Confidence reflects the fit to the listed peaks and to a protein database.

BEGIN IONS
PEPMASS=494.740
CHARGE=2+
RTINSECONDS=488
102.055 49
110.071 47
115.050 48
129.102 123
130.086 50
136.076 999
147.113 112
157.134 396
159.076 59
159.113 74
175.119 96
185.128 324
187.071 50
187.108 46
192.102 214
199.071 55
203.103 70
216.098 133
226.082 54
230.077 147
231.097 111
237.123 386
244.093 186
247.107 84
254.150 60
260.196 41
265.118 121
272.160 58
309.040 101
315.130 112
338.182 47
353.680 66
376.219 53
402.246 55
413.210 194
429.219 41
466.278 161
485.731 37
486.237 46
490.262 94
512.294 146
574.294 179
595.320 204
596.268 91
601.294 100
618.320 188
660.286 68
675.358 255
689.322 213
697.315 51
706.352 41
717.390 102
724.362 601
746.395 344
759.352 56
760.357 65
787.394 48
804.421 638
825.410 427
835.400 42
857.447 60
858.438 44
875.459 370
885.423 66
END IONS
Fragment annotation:
imm E 102.055
y1-H2O+ 129.102
y1-NH3+ 130.086
imm Y 136.076
y1+ 147.113
a2+ 237.123
b2-H2O+ 247.107
b2+ 265.118
y5-H2O++ 353.680
y6++ 413.210
y3+ 466.278
precursor-H2O++ 485.731
precursor-H2O++ isotope 486.237
y4+ 595.320
y5-H2O+ 706.352
y5+ 724.362
y6+ 825.410
Peptide call: YTEEYRK (prob. 98%)
PTMs: none
Elemental formula: C44H65N11O15
Calculated monoisotopic mass: 987.4662 Da
Intensity explained: 39%
Backbone bonds with an ion: 5 of 6
Measured neutral mass: 987.465 Da
Order not fixed by the main ion series: Y5-R6

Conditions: Cleaved with trypsin. MS instrument: Orbitrap Exploris 480 | fragmentation: HCD.